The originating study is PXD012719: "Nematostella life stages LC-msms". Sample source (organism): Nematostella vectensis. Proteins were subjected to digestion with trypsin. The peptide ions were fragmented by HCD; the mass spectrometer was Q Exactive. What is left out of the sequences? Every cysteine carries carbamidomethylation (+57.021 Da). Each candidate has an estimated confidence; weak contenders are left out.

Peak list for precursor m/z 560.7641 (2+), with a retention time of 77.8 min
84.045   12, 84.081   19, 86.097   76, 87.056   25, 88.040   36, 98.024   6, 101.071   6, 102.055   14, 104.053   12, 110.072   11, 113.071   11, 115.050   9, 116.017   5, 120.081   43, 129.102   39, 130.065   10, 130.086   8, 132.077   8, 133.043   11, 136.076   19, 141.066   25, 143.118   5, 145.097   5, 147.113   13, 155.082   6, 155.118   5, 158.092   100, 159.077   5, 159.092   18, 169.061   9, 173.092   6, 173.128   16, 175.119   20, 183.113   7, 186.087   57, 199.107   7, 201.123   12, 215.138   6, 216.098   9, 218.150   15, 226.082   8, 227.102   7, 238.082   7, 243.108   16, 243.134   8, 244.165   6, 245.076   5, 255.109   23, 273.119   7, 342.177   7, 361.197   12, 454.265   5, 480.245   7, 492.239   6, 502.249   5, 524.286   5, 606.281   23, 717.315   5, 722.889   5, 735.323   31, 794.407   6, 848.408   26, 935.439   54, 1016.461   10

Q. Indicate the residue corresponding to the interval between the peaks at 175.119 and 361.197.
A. The residue mass of tryptophan (W) is 186.079, which matches the gap of 186.078.

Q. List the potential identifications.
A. NASLENMWR
Certainty: high, 99%
Alternatives: n/a

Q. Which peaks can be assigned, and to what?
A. 175.119 y1 +R, 361.197 y2 +W, 492.239 y3 +M, 606.281 y4 +N, 735.323 y5 +E, 848.408 y6 +L, 935.439 y7 +S, 186.087 b2 +NA, 273.119 b3 +S, 717.315 y5-H2O, 169.061 b2-NH3, 255.109 b3-H2O, 87.056 a1, 158.092 a2, 141.066 internal AS-H2O, 159.077 internal AS, 173.128 internal SL-CO, 183.113 internal SL-H2O, 201.123 internal SL, 215.138 internal LE-CO, 243.134 internal LE, 84.045 imm E-H2O, 86.097 imm L/I, 102.055 imm E, 104.053 imm M, 159.092 imm W

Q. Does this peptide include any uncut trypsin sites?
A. None.